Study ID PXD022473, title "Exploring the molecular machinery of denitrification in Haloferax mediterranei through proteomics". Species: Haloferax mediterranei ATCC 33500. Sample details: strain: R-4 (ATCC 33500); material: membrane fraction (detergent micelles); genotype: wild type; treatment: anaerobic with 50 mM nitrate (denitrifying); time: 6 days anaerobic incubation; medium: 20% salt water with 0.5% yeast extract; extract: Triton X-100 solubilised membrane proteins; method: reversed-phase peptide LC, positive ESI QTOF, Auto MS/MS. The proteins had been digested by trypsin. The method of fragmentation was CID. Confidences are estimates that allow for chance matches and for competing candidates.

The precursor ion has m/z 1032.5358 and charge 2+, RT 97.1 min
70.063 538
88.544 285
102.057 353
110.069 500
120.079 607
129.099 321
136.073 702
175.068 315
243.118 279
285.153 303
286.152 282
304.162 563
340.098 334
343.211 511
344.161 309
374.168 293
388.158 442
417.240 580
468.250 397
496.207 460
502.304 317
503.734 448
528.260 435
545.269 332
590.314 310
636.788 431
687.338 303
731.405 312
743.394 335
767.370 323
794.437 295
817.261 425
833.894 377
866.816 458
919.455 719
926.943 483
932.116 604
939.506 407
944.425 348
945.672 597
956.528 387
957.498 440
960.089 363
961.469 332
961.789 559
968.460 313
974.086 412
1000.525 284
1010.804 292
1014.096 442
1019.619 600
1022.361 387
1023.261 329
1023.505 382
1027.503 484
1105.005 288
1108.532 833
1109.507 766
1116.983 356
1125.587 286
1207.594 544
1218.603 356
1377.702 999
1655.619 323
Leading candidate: NLGLM[+15.9949]AAGLVFDDTGGVLER [99%]
PTMs: oxidation on M5
Calculated monoisotopic mass: 2063.0357 Da
Precursor mass error: +10.3 ppm
Explained intensity: 31%
Species: Haloferax mediterranei
Measured neutral mass: 2063.057 Da
Marked peaks: y2 (304.162), y3 (417.240), y7 (731.405), y9 (961.469), y10 (1108.532), y11 (1207.594), y13 (1377.702), y16++ (833.894), b3 (285.153), b5 (545.269), b7 (687.338), b10 (956.528), b12 (1218.603), y2-H2O (286.152), y9-NH3 (944.425), b10-NH3 (939.506), parent-CH4SO++ (1000.525), parent-H2O++ (1023.505), immonium F (120.079)